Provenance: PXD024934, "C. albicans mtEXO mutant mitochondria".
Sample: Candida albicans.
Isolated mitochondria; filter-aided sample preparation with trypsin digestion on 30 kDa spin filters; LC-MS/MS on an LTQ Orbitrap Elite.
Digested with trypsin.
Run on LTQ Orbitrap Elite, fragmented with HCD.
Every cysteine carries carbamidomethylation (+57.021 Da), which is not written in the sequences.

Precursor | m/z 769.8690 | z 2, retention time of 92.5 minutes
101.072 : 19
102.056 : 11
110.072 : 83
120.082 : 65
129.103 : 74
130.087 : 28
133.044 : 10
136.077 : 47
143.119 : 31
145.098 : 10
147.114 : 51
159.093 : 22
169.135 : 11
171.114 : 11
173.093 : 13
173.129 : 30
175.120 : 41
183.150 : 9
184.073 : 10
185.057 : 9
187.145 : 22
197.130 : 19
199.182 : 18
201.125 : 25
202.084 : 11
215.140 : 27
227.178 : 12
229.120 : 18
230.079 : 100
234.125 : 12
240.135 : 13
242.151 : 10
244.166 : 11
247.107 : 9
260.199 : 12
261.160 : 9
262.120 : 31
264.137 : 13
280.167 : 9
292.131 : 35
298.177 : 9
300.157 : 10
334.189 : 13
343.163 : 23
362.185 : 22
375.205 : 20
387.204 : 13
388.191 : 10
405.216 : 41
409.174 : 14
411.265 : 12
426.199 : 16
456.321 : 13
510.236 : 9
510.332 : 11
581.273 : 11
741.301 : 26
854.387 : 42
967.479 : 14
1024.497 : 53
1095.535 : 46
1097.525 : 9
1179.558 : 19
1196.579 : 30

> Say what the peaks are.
[(133.044, "Imm-C(cam)"), (136.077, "Imm-Y"), (175.120, "y1"), (202.084, "a2"), (230.079, "b2"), (242.151, "int(AGI)"), (292.131, "int(AGY)"), (343.163, "b3"), (426.199, "b4-18"), (510.236, "y4"), (581.273, "y5"), (741.301, "y6"), (854.387, "y7"), (967.479, "y8"), (1024.497, "y9"), (1095.535, "y10"), (1179.558, "y11-17"), (1196.579, "y11")]

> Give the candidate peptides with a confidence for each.
DNLTAGIICAGYDR (very strong, 99%)

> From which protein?
Proteasome subunit beta (PRE3, A0A1D8PK85), residues 113 to 126.

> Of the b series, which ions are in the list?
b2 and b3.

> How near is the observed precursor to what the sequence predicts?
The expected m/z is 769.8670, making the error +2.6 ppm.